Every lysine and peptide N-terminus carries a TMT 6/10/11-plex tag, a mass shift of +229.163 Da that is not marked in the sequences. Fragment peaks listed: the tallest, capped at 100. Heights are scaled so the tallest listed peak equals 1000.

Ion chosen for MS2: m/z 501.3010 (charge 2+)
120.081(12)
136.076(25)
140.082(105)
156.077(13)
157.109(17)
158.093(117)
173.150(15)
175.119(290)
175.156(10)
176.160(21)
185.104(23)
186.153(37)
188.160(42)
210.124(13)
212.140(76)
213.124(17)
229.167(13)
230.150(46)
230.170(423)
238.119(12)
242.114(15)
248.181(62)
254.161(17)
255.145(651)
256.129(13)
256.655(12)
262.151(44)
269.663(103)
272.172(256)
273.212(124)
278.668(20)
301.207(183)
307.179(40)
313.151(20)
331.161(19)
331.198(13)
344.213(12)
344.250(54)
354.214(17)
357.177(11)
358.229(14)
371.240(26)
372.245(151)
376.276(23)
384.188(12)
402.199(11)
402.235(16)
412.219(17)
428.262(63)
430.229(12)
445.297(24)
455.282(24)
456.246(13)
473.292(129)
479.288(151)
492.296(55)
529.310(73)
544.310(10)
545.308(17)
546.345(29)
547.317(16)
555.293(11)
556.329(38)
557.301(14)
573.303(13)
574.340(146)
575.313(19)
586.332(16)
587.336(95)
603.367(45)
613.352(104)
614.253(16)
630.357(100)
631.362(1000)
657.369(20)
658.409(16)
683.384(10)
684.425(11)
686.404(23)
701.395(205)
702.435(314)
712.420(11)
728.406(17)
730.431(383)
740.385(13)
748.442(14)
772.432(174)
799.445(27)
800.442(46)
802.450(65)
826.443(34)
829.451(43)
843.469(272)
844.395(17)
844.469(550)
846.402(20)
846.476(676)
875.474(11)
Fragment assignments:
- 175.12: y1
- 272.17: y2
- 371.24: y3
- 428.26: y4
- 529.31: y5
- 630.36: y6
- 701.40: y7
- 301.21: b1
- 372.25: b2
- 473.29: b3
- 574.34: b4
- 631.36: b5
- 730.43: b6
- 157.11: y1-H2O
- 158.09: y1-NH3
- 254.16: y2-H2O
- 255.15: y2-NH3
- 354.21: y3-NH3
- 683.38: y7-H2O
- 455.28: b3-H2O
- 556.33: b4-H2O
- 613.35: b5-H2O
- 712.42: b6-H2O
- 273.21: a1
- 344.25: a2
- 445.30: a3
- 546.35: a4
- 603.37: a5
- 702.44: a6
- 492.30: precursor-H2O++
- 331.16: int. ATTG
- 230.17: tag ion
Leading candidate: AATTGVPR
P(correct): 0.99
Other contenders: none
Modified residues: only the fixed ones | Mass error: +0.6 ppm | Bond coverage: 7 of 7 | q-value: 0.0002 | Protein match: Acyl-coenzyme A diphosphatase FITM2 (Fitm2, Q9VRJ2) | Position in protein: 372-379 | Residues the ladder does not order: none

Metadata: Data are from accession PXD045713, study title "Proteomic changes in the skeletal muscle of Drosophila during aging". The biological material was derived from Drosophila melanogaster. The study asks how the skeletal muscle proteome of Drosophila changes with age, as part of work on the ubiquitin-conjugating enzyme UBE2D/eff in proteostasis. Thoraces from young (1-week) and old (8-week) male w1118 flies (5 biological replicates each) were TMT-labelled, pooled and fractionated, so every run holds all samples. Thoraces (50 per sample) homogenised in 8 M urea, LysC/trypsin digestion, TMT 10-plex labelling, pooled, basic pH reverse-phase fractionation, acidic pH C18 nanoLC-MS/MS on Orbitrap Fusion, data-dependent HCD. Sample details: run type: fraction series; strain: w1118; material: thorax (skeletal muscle), male; mixed conditions: age 1 week and 8 weeks; fraction: 12. The sample was digested using trypsin. Instrument: Orbitrap Fusion (fragmentation by HCD).